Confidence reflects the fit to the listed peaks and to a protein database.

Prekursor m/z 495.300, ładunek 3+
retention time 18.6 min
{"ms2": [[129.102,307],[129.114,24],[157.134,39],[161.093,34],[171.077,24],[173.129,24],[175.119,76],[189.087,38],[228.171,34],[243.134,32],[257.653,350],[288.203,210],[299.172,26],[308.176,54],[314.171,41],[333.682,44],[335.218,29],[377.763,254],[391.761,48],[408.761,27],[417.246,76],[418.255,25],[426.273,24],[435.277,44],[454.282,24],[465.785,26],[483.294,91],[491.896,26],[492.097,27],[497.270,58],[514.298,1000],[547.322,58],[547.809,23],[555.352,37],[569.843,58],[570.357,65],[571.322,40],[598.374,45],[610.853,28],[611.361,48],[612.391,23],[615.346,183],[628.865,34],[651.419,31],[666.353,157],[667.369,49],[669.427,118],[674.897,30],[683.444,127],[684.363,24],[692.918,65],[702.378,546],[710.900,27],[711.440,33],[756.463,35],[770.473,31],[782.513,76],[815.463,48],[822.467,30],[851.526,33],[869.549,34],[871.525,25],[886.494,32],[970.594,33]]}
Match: VKKLEALSTPELR, 99%
Calculated monoisotopic mass: 1482.8770 Da | Matched intensity: 64% | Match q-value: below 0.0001 | Species: Akkermansia muciniphila
Annotated peaks:
129.11: imm(R)
161.09: ST-CO internal
171.08: ST-H2O internal
175.12: y1
189.09: ST internal
228.17: b2
243.13: LE internal
257.65: y4^2+
288.20: y2
299.17: y5-H2O^2+
308.18: y5^2+
314.17: LEA internal
335.22: b6^2+
391.76: b7^2+
417.25: y3
426.27: b8-H2O^2+
435.28: b8^2+
497.27: y4-NH3
514.30: y4
615.35: y5
628.87: y11^2+
651.42: b6-H2O
669.43: b6
684.36: y6-H2O
692.92: y12^2+
702.38: y6
782.51: b7
815.46: y7
869.55: b8
886.49: y8
970.59: b9

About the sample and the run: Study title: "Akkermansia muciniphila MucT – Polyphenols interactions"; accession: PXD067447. The sample was prepared from Akkermansia muciniphila ATCC BAA-835. Sample details: strain: MucT (ATCC BAA-835); material: cells; medium: basal medium; treatment: vehicle control; time: 12 h. Proteolysis: trypsin. Spectra were acquired by HCD fragmentation; the instrument was Orbitrap Exploris 480.